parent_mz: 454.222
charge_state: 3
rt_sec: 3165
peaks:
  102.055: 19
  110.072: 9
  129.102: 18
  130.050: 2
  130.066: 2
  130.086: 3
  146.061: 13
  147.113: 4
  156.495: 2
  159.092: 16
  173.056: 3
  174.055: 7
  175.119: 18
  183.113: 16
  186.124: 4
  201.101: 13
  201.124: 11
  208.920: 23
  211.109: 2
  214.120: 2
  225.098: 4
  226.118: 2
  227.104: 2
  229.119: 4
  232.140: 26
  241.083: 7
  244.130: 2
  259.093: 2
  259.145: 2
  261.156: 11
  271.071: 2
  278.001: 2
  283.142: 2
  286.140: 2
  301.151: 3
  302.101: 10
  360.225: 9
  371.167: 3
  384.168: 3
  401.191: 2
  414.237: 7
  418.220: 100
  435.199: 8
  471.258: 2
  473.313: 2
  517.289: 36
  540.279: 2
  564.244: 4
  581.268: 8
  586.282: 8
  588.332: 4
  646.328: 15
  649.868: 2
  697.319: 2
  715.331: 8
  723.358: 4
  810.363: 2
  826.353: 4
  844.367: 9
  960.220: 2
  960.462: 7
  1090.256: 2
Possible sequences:
1. GKDLGDEEVWGR (confidence 0.99)
Chemical formula: C58H89N17O21; Share of listed intensity explained: 63%; Backbone bonds with an ion: 10 of 11; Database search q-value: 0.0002
Labelled peaks:
immonium E 102.055
immonium W 159.092
int. GD 173.056
y1 175.119
b2 186.124
y3-NH3(2+) 201.101
int. DL-CO 201.124
int. DL 229.119
y2 232.140
int. EE-H2O 241.083
int. KD 244.130
int. EE 259.093
y4(2+) 259.145
b3-H2O 283.142
int. DLG 286.140
b3 301.151
y3-NH3 401.191
b4 414.237
y3 418.220
b5 471.258
y4 517.289
b6 586.282
y5 646.328
b7-H2O 697.319
b7 715.331
b8-H2O 826.353
b8 844.367

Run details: Species sampled: Arabidopsis thaliana. Conditions of this sample: strain: Columbia-0; genotype: wild type. The digesting enzyme was trypsin. Spectra were acquired by HCD fragmentation; the instrument was Q Exactive HF.